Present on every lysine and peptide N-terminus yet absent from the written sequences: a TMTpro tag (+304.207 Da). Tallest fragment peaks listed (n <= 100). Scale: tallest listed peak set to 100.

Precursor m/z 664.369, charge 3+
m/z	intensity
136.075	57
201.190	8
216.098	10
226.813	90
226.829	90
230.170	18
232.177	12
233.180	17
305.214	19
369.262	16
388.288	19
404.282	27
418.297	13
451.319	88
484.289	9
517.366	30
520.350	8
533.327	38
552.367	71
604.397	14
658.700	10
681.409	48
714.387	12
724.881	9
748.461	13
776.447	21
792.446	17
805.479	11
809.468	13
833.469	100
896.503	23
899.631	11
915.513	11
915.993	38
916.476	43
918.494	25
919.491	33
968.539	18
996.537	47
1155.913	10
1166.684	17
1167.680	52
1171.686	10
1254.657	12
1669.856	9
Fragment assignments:
833.469,b(6)+
451.319,y(1)+
552.367,y(2)+
136.075,imm(Y)
681.409,y(3)+
996.537,b(7)+
517.366,b(2)+
404.282,b(1)+
896.503,y(5)+
776.447,b(5)+
305.214,cleaved tag
968.539,a(7)+
792.446,y(4)-NH3+
604.397,b(3)+
809.468,y(4)+
216.098,int(SQ)
658.700,precursor-NH3+++
Match: VLSGN[Deamidated]GYVSQETK
Match probability: 98%
Next best: none close
Formula: C75[13C]14H145N17[15N]4O29; Monoisotopic mass: 1990.0868 Da; Matched intensity: 48%; Bond coverage: 11 of 12; Observed mass: 1990.085 Da

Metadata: Protease for the digest: trypsin. The mass spectrometer was Orbitrap Fusion Lumos.